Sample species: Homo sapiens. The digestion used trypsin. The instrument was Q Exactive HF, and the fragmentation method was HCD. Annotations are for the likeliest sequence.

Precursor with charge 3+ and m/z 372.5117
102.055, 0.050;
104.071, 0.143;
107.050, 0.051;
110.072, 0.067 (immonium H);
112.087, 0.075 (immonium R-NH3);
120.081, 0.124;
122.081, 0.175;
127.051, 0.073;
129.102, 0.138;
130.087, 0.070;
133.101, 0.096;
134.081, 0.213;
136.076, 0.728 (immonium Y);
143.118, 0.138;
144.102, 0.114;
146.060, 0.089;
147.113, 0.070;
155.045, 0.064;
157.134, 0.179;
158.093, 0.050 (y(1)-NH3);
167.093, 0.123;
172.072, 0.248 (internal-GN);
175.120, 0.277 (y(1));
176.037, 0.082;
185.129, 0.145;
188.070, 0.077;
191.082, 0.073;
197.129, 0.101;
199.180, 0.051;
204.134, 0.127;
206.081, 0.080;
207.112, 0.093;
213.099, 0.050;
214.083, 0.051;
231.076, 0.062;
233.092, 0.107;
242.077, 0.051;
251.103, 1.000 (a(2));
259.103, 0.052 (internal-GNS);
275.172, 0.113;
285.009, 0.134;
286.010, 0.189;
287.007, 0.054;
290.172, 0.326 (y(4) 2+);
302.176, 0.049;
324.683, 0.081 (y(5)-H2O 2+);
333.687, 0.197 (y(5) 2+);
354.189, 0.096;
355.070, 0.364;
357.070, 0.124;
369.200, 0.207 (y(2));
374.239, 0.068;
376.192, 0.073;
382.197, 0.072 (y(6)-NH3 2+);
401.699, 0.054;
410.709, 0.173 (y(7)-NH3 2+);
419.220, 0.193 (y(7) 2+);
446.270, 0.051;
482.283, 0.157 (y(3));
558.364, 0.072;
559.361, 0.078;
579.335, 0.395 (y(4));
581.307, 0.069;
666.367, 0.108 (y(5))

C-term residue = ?
Arginine, R.

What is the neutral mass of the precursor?
Mass (neutral) 1114.513 Da, computed as (m/z − 1.00728) × 3.

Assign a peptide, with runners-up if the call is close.
DYGNSPLH(+57.02)R
ID confidence: probable
Could also be: none close

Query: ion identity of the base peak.
Peak at m/z 251.103, assigned a(2): the first 2 residues (DY), charge 1+, minus CO.

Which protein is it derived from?
Polypyrimidine tract-binding protein 1 (PTBP1, P26599), residues 455 to 463.

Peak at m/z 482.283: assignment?
That peak, m/z 482.283, is y(3): the last 3 residues (LHR), charge 1+.